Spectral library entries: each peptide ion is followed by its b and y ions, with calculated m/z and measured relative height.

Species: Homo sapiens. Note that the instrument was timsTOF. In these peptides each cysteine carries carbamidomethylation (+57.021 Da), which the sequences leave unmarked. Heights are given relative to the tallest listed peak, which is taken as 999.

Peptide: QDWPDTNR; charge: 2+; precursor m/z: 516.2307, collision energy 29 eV
244.093	225	b2
390.210	106	y3
430.172	284	b3
505.237	132	y4
602.289	999	y5
788.369	603	y6
903.396	55	y7

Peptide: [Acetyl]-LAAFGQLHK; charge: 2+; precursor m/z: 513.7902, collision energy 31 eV
227.139	420	b2
284.172	250	y2
298.176	289	b3
397.256	247	y3
502.266	292	b5
525.314	393	y4
582.336	999	y5
729.404	426	y6
800.441	646	y7
871.478	161	y8
880.468	158	b8

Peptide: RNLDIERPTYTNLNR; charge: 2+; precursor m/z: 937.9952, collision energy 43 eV
384.235	555	b3
402.246	455	y3
499.262	555	b4
741.389	466	b6
1376.728	999	y11